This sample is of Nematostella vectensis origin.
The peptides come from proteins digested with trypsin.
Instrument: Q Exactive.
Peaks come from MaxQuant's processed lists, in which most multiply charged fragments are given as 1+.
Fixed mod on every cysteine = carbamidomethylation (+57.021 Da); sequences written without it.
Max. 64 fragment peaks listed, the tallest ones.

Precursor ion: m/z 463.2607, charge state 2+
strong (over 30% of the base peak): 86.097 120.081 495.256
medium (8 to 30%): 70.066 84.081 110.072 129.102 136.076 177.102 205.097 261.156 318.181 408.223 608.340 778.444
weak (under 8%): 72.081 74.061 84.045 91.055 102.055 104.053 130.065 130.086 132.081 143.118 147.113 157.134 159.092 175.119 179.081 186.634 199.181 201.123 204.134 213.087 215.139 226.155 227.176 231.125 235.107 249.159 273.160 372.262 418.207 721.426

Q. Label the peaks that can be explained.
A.
| m/z | ion |
|---|---|
| 147.113 | y1 +K |
| 204.134 | y2 +G |
| 261.156 | y3 +G |
| 408.223 | y4 +F |
| 495.256 | y5 +S |
| 608.340 | y6 +I |
| 721.426 | y7 +L |
| 778.444 | y8 +G |
| 205.097 | b2 +FG |
| 318.181 | b3 +L |
| 129.102 | y1-18 |
| 130.086 | y1-17 |
| 177.102 | a2 |
| 199.181 | internal-LI-28 |
| 201.123 | internal-IS |
| 227.176 | internal-LI |
| 235.107 | internal-SF |
| 84.081 | immonium K-17 |
| 86.097 | immonium L/I |
| 120.081 | immonium F |

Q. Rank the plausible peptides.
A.
#1 FGLISFGGK (prob. 99%)

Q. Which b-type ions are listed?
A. b2 and b3.